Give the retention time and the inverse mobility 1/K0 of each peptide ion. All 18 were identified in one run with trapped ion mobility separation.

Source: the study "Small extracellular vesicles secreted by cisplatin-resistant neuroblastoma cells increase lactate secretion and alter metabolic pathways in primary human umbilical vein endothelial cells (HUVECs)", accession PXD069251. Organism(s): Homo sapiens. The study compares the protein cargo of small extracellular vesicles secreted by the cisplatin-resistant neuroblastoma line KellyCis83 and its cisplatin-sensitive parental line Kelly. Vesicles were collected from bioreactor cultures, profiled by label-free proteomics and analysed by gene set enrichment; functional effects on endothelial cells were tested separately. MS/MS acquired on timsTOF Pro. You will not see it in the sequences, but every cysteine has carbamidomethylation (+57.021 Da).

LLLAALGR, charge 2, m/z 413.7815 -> 1/K0 0.791, RT 34.2 min
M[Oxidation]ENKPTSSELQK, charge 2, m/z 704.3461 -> 1/K0 0.958, RT 9.2 min
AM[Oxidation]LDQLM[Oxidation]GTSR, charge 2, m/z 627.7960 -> 1/K0 0.907, RT 17.1 min
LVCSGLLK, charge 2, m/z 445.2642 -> 1/K0 0.794, RT 22.5 min
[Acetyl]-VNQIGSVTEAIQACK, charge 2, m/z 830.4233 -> 1/K0 1.047, RT 36.6 min
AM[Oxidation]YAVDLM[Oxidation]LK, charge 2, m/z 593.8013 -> 1/K0 0.901, RT 31.0 min
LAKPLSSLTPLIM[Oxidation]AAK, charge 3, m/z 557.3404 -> 1/K0 0.893, RT 38.1 min
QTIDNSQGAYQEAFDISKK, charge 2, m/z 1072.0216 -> 1/K0 1.197, RT 27.3 min
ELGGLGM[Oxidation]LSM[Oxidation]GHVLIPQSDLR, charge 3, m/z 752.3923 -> 1/K0 0.926, RT 39.6 min
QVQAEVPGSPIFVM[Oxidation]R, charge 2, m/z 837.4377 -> 1/K0 1.057, RT 33.8 min
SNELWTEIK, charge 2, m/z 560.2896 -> 1/K0 0.868, RT 31.2 min
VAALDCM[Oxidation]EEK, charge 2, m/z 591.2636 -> 1/K0 0.888, RT 12.7 min
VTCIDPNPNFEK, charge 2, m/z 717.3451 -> 1/K0 0.965, RT 23.3 min
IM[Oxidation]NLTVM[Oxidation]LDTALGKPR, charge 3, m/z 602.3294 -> 1/K0 0.894, RT 34.1 min
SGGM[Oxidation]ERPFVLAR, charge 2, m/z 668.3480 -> 1/K0 0.960, RT 18.9 min
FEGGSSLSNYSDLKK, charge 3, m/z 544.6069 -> 1/K0 0.806, RT 21.0 min
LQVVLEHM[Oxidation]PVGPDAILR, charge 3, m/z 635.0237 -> 1/K0 0.830, RT 36.9 min
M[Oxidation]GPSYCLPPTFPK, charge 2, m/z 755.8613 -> 1/K0 0.989, RT 33.5 min